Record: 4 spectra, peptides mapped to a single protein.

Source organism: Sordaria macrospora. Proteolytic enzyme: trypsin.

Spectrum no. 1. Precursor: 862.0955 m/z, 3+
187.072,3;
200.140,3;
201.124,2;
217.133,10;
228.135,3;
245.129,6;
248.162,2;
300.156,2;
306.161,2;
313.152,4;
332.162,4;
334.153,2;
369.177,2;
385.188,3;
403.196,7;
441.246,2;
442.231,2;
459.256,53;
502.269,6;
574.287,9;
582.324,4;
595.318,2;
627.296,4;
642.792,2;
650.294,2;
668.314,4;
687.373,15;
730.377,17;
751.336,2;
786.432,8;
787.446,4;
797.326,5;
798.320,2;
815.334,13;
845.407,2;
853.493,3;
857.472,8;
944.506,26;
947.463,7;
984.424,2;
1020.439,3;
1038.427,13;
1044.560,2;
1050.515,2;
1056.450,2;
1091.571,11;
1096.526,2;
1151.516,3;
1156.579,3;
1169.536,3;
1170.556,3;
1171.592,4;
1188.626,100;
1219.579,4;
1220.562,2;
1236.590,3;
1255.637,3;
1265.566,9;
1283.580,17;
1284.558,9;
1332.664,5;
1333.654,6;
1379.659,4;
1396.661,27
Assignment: EGLSSGHM(ox)PGSINIPFSAVLDPNTK
How sure: high
Peak labels:
- 1188.626: y11
- 459.256: y4
- 1396.661: b14
- 944.506: y9
- 1283.580: b13
- 687.373: y6
- 815.334: b8
- 1038.427: b11-18
- 1091.571: y10
- 217.133: PF-28 internal
- 574.287: y5
- 1265.566: b13-18
- 857.472: y8
- 786.432: y7
- 403.196: PFSA internal
- 245.129: PF internal
- 502.269: PFSAV internal
- 1332.664: b14-64
- 797.326: b8-18
- 1171.592: y11-17
- 1219.579: b24^2+
- 332.162: PFS internal
- 582.324: PGSINI internal
- 313.152: PNT internal
- 200.140: IN-28 internal
- 1169.536: b12
- 1151.516: b12-18
- 228.135: IN internal
- 187.072: b2
- 442.231: y4-17
- 248.162: y2
- 1056.450: b11
- 751.336: b8-64
- 300.156: b3
- 441.246: y4-18
- 650.294: b7-18
- 369.177: b4-18
- 201.124: LS internal

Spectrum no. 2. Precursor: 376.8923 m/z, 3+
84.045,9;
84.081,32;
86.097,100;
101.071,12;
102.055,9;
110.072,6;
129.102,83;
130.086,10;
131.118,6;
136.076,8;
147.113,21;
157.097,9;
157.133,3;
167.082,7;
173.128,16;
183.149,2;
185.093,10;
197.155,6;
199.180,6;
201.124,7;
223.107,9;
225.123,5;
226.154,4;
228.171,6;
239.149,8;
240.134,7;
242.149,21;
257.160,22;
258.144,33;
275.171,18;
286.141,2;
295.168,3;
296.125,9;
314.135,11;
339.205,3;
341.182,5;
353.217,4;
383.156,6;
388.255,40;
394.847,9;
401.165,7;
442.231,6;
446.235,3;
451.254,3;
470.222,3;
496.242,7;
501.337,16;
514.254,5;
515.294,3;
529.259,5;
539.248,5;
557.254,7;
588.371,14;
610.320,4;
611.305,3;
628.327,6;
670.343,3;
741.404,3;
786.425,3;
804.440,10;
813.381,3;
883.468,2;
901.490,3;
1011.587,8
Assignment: VKPSESLIQK
How sure: high
Peak labels:
- 86.097: imm. L/I
- 129.102: y1-18
- 388.255: y3
- 258.144: y2-17
- 84.081: imm. K-17
- 257.160: y2-18
- 147.113: y1
- 242.149: IQ internal
- 275.171: y2
- 173.128: SL-28 internal
- 501.337: y4
- 588.371: y5
- 101.071: imm. Q
- 314.135: PSE internal
- 130.086: y1-17
- 804.440: y7
- 185.093: PS internal
- 157.097: PS-28 internal
- 102.055: imm. E
- 84.045: imm. E-18
- 296.125: PSE-18 internal
- 1011.587: y9-18
- 201.124: SL internal
- 167.082: PS-18 internal
- 401.165: PSES internal
- 228.171: b2
- 628.327: b6
- 442.231: KPSE internal
- 226.154: KP internal
- 610.320: b6-18
- 451.254: y8^2+
- 901.490: y8
- 786.425: y7-18
- 515.294: y9^2+
- 611.305: b6-17
- 741.404: b7

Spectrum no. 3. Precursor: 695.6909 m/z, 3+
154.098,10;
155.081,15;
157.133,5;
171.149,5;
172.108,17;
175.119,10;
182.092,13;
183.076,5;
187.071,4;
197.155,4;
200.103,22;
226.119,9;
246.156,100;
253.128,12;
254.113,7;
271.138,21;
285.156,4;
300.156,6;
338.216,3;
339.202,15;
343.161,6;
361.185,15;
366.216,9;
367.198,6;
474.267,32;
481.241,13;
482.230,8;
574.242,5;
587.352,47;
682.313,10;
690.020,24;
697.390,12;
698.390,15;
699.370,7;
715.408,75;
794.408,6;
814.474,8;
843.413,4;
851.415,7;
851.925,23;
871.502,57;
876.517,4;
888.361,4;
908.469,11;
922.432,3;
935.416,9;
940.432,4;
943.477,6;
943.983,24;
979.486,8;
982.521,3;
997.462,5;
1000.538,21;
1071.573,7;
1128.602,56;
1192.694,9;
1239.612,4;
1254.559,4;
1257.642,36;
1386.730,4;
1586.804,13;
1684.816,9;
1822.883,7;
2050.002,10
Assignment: QAAIDSNKEGAEGVQILDAR
How sure: high
Peak labels:
- 246.156: y2
- 715.408: y6
- 871.502: y8
- 1128.602: y11
- 587.352: y5
- 1257.642: y12
- 474.267: y4
- 690.020: p-17^3+
- 200.103: b2
- 271.138: b3
- 1000.538: y9
- 172.108: a2
- 361.185: y3
- 698.390: y6-17
- 1586.804: y15
- 481.241: b5-18
- 182.092: b2-18
- 253.128: b3-18
- 697.390: y6-18
- 175.119: y1
- 682.313: b7-18
- 366.216: b4-18
- 1684.816: y16-17
- 814.474: y7
- 482.230: b5-17
- 254.113: b3-17
- 1071.573: y10
- 1822.883: b18-17
- 851.415: y16^2+
- 367.198: b4-17
- 943.477: y18^2+
- 300.156: AID internal
- 183.076: b2-17
- 997.462: b10-17
- 285.156: GVQ internal
- 1239.612: y12-18
- 187.071: EG internal
- 940.432: b9-17
- 1254.559: b13-17
- 982.521: y9-18

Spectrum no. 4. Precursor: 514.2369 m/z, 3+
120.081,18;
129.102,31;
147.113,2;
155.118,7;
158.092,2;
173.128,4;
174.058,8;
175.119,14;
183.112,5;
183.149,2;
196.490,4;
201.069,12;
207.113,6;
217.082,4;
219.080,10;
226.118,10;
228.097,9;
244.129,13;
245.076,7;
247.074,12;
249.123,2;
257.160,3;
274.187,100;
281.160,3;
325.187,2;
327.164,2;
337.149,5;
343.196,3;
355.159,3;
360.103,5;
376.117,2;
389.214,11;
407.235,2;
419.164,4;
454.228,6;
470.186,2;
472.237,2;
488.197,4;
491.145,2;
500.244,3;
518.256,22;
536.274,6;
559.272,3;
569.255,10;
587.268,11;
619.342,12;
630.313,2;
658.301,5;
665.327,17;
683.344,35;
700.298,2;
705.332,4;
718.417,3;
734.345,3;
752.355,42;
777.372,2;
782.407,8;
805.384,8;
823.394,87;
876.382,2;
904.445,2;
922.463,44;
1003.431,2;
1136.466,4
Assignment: MDEDKVASFEDVR
How sure: high
Peak labels:
- 274.187: y2
- 823.394: y7
- 922.463: y8
- 752.355: y6
- 518.256: y4
- 120.081: imm. F
- 665.327: y5
- 175.119: y1
- 244.129: DK internal
- 247.074: b2
- 389.214: y3
- 219.080: a2
- 805.384: y7-18
- 245.076: DE internal
- 360.103: DED internal
- 705.332: y12^2+
- 488.197: DEDK internal
- 217.082: DE-28 internal
- 257.160: y2-17
- 343.196: DKV internal
- 500.244: y4-18
- 734.345: y6-18
- 472.237: EDKV internal
- 491.145: b4
- 376.117: b3
- 904.445: y8-18
- 158.092: y1-17
- 876.382: b8
- 700.298: b6-18
Likely also present: GSTVFEM(ox)IK (2+), giving y1 147.113, y3 407.235, y4 536.274, y5 683.344, y6 782.407

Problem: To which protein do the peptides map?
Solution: Rhodanese domain-containing protein (SMACR_07393, A0A8S8ZGU9).

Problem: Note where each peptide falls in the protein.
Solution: MDEDKVASFEDVR (187-199), QAAIDSNKEGAEGVQILDAR (200-219), EGLSSGHMPGSINIPFSAVLDPNTK (233-257), VKPSESLIQK (322-331).

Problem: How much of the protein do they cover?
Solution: 68 out of 333 residues (20%).